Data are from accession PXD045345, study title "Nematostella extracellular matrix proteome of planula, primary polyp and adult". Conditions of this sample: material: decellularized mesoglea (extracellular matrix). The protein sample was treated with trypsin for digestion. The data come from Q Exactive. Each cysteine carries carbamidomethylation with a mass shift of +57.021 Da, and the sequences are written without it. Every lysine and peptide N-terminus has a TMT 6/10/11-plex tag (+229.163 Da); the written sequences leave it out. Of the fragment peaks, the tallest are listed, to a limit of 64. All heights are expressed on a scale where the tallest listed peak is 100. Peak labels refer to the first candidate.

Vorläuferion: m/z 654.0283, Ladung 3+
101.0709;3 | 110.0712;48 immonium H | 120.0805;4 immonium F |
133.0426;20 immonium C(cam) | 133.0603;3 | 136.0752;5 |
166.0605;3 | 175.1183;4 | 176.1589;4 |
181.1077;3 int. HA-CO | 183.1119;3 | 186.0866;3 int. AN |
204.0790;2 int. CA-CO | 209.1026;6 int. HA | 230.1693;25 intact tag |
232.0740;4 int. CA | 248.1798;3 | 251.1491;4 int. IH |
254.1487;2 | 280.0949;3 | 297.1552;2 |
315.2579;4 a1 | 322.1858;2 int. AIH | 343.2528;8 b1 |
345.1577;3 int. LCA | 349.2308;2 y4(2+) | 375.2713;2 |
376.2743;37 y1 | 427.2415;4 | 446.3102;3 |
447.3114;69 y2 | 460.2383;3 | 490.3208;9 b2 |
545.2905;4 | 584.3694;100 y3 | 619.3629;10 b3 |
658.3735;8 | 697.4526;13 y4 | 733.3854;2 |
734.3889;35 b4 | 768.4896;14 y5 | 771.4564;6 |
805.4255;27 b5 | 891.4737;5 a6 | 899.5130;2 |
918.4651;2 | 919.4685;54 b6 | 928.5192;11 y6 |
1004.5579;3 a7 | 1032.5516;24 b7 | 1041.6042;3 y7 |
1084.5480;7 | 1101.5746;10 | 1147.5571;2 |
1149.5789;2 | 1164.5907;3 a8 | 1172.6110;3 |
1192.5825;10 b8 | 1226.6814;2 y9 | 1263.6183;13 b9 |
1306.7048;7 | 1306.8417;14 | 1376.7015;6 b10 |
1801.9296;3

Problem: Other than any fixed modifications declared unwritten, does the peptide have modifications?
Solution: No, none.

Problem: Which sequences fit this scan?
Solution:
- LFEDANLCAIHAK, 0.99